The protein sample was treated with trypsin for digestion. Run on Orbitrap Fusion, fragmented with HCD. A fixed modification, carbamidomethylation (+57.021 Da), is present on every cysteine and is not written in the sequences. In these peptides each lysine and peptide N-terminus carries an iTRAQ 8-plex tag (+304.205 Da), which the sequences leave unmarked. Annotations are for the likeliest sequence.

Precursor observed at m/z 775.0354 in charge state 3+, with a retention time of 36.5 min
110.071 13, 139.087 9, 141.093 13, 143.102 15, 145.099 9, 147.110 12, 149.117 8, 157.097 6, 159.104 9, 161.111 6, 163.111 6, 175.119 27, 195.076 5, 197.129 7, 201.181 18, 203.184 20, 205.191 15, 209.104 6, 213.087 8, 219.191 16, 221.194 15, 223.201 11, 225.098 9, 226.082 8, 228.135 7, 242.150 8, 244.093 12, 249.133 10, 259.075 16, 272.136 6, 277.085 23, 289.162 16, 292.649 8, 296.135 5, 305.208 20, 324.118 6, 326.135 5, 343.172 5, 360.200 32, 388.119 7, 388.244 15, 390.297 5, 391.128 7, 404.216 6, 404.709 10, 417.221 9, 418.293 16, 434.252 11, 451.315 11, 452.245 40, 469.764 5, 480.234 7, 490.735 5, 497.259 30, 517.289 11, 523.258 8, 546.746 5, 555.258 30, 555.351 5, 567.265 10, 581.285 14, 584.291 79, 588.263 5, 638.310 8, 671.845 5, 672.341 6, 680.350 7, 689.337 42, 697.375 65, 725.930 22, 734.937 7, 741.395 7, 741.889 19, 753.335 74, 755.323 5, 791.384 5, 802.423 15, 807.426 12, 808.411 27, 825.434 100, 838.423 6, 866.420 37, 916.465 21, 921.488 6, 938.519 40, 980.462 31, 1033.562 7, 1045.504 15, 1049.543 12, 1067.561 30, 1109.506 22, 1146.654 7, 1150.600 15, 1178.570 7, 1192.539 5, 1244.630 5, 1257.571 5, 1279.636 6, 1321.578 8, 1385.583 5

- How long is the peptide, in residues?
  The peptide is 17 residues long.

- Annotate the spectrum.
  175.12 -> y1; 289.16 -> y2; 360.20 -> y3; 497.26 -> y4; 249.13 -> y4++; 584.29 -> y5; 292.65 -> y5++; 697.38 -> y6; 825.43 -> y7; 938.52 -> y8; 469.76 -> y8++; 1067.56 -> y9; 452.25 -> b1; 638.31 -> b3; 753.34 -> b4; 866.42 -> b5; 980.46 -> b6; 1109.51 -> b7; 1385.58 -> b9; 272.14 -> y2-NH3; 343.17 -> y3-NH3; 480.23 -> y4-NH3; 567.27 -> y5-NH3; 680.35 -> y6-NH3; 807.43 -> y7-H2O; 808.41 -> y7-NH3; 404.22 -> y7-H2O++; 404.71 -> y7-NH3++; 921.49 -> y8-NH3; 1049.54 -> y9-H2O; 1150.60 -> y10-CH4SO; 1279.64 -> y11-CH4SO; 689.34 -> b4-CH4SO; 802.42 -> b5-CH4SO; 916.47 -> b6-CH4SO; 209.10 -> internal-HA; 225.10 -> internal-SH; 226.08 -> internal-NE-H2O; 228.14 -> internal-LN; 242.15 -> internal-IQ; 244.09 -> internal-NE; 259.08 -> internal-EM(+15.99)-H2O; 277.09 -> internal-EM(+15.99); 296.14 -> internal-SHA; 391.13 -> internal-NEM(+15.99); 110.07 -> Imm-H

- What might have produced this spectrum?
  M(+15.99)EGDLNEM(+15.99)EIQLSHANR (confidence 99%)

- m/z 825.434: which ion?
  The ion y7 gives the peak at m/z 825.434; it corresponds to the last 7 residues (QLSHANR), charge 1+.

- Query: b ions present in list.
  b1, b3, b4, b5, b6, b7 and b9.